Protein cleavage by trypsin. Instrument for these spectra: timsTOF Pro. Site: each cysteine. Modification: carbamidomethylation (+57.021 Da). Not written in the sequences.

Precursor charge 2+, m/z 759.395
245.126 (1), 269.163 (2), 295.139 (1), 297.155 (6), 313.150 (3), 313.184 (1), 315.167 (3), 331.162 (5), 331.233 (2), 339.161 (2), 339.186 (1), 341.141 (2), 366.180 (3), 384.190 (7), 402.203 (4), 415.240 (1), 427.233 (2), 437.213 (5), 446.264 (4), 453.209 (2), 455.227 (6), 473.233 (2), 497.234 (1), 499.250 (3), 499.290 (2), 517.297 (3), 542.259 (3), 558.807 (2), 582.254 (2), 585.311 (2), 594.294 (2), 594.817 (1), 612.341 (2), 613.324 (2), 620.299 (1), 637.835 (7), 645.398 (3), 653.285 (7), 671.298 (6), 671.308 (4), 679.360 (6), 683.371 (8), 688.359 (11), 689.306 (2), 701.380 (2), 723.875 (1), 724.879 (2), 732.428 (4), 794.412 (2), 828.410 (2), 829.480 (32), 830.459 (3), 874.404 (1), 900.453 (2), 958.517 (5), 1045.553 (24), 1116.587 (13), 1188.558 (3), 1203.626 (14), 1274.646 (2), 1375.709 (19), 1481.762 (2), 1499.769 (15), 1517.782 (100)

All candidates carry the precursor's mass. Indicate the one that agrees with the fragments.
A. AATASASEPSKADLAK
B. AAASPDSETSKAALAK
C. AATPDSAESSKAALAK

A, i.e. AATASASEPSKADLAK. Matched b and y ion counts: 21 for A, 4 for B and 6 for C.

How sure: 99%
Fragment matches: y3+ (331.233); y4+ (446.264); y5+ (517.297); y6+ (645.398); y7+ (732.428); y8+ (829.480); y8++ (415.240); y9+ (958.517); y10+ (1045.553); y11+ (1116.587); y11++ (558.807); y12+ (1203.626); y13+ (1274.646); y13++ (637.835); y14+ (1375.709); y14++ (688.359); y15++ (723.875); b4+ (315.167); b5+ (402.203); b6+ (473.233); b8+ (689.306); y5-H2O+ (499.290); y14-H2O++ (679.360); b4-H2O+ (297.155); b5-H2O+ (384.190); b6-H2O+ (455.227); b7-H2O+ (542.259); b8-H2O+ (671.298); p+ (1517.782); ATAS internal (331.162); PSKAD internal (499.250); PSKADL internal (612.341)